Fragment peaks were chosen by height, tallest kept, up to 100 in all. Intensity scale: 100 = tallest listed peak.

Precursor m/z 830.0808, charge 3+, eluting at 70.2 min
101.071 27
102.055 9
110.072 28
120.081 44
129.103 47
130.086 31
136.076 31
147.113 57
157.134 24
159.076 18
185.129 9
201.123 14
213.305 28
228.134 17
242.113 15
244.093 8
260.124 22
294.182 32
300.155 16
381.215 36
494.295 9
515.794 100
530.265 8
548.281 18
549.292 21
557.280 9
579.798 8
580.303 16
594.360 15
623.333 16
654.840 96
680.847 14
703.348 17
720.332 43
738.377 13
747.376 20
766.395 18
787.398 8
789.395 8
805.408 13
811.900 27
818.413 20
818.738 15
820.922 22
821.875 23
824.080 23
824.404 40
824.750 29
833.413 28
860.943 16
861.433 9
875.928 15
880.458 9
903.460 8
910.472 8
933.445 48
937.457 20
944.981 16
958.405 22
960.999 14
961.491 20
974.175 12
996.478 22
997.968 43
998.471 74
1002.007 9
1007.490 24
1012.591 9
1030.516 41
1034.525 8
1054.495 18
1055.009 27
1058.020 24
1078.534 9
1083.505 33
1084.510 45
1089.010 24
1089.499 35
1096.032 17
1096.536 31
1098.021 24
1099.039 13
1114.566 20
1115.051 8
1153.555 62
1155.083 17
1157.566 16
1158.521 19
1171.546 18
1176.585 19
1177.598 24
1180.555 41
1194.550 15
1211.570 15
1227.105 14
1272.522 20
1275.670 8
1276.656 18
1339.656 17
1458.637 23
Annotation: Imm-Q = 101.071, Imm-E = 102.055, Imm-F = 120.081, a2 = 129.103, y1-NH3 = 130.086, Imm-Y = 136.076, y1 = 147.113, y2 = 294.182, y3 = 381.215, y4 = 494.295, b9²⁺ = 515.794, y5 = 623.333, b11²⁺ = 654.840, y6 = 738.377, b13²⁺ = 747.376, b14²⁺ = 811.900, p-H2O³⁺ = 824.080, p-NH3³⁺ = 824.404, b15²⁺ = 875.928, b16²⁺ = 933.445, b17²⁺ = 997.968, b17²⁺ isotope = 998.471, b18²⁺ = 1054.495, b19-H2O²⁺ = 1089.010, b19-NH3²⁺ = 1089.499, b19²⁺ = 1098.021, y19-H2O²⁺ = 1157.566, b20²⁺ = 1171.546, y10 = 1180.555, y12 = 1458.637
Putative peptide: GVRVRALYDYDGQEQDELSFK - almost certain, 99%
Formula: C109H166N30O37
Bonds covered: 10 of 20
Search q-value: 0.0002
Protein match: Protein kinase C and casein kinase substrate in neurons protein 1 (Pacsin1, Q61644)
Species: Mus musculus
Order not shown by the fragments: G1-D9, Y10-D11, G12-Q13
Looks chimeric with: TGTLTTNRMTVVQSYLGDTHYK, charge 3, m/z 829.42; its peaks: b2 = 159.076, b3 = 260.124, y4 = 548.281, y6 = 720.332, y7 = 833.413, y8 = 996.478, y9 = 1083.505, y10 = 1211.570, b12 = 1275.670

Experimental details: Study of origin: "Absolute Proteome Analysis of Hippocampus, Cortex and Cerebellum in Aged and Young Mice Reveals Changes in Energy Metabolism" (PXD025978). Organism(s): Mus musculus. The sample: strain: C57BL/10J; extract: SDS lysate, MED FASP LysC and trypsin digest. The protease here was trypsin. The spectra come from Q Exactive HF, and fragmentation was by HCD.